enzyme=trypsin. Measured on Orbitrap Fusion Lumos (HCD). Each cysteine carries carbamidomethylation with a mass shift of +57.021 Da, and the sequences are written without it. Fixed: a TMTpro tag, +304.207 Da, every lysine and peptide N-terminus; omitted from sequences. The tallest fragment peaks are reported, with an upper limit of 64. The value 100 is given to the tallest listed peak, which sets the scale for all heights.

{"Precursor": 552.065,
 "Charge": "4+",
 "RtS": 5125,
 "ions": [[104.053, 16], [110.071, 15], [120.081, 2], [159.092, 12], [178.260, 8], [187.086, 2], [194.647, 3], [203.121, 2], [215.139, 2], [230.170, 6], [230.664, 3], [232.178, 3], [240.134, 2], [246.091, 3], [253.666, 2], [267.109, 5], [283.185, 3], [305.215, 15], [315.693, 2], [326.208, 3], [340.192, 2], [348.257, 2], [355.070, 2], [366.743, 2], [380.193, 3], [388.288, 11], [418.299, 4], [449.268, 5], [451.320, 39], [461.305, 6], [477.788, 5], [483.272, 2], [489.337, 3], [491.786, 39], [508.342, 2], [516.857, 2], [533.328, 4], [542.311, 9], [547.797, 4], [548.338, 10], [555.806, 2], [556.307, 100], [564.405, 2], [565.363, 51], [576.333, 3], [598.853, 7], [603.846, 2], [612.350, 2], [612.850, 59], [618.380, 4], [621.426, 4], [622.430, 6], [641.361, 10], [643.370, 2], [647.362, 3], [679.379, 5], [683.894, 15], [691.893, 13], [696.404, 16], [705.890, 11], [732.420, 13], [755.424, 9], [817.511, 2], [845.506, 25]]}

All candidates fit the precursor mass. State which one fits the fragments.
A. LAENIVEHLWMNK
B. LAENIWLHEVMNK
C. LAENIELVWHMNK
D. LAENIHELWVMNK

Candidate D, LAENIHELWVMNK.

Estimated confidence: very high
Matched peaks:
y(1) +K	451.320
y(2) +N	565.363
y(2) 2+	283.185
y(3) +M	696.404
b(1) +L	418.299
b(2) +A	489.337
b(3) +E	618.380
b(4) +N	732.420
b(5) +I	845.506
b(6) 2+ +H	491.786
b(7) 2+ +E	556.307
b(8) 2+ +L	612.850
b(9) 2+ +W	705.890
b(10) 2+ +V	755.424
y(2)-NH3	548.338
y(3)-NH3	679.379
y(3)-NH3 2+	340.192
b(6)-NH3 2+	483.272
b(8)-H2O 2+	603.846
a(5)	817.511
int. MN	246.091
int. HE	267.109
int. IHE	380.193
M immonium	104.053
H immonium	110.071
W immonium	159.092
whole tag	305.215